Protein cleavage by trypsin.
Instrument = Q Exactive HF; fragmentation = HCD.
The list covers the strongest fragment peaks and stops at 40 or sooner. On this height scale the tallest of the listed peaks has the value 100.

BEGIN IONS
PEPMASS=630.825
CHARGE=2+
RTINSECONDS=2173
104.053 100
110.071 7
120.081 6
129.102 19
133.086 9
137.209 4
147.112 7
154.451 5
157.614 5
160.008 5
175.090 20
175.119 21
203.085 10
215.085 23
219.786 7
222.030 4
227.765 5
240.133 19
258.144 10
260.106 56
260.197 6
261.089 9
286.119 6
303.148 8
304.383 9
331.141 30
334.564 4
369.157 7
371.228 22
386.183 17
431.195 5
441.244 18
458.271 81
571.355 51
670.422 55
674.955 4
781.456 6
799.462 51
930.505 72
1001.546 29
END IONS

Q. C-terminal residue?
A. R, arginine.

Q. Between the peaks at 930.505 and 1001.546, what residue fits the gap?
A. Gap: 71.041 | Match: alanine (A) | Residue mass: 71.037

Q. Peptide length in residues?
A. It has 12 residues.

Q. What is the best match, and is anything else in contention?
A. GAMAMEVIPVSR (confidence 0.99)

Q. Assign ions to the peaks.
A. 104.053 is Imm-M, 175.090 is int. AM-CO, 175.119 is y(1), 203.085 is int. AM, 260.106 is b(3), 261.089 is int. ME, 303.148 is a(4), 331.141 is b(4), 431.195 is int. AMEV, 441.244 is y(4)-NH3, 458.271 is y(4), 571.355 is y(5), 670.422 is y(6), 781.456 is y(7)-H2O, 799.462 is y(7), 930.505 is y(8), 1001.546 is y(9)

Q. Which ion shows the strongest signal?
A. The signal at m/z 104.053 corresponds to Imm-M, namely the immonium ion of methionine.

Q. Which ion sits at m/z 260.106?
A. It is b(3) at m/z 260.106: the first 3 residues (GAM), charge 1+.

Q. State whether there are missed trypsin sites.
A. The peptide contains none.

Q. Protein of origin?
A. Peptidylprolyl isomerase (PCOR1329_LOCUS679, A0ABN9PFQ0, Prorocentrum cordatum), residues 93 to 104; the same sequence is also encoded elsewhere (other genes: 9).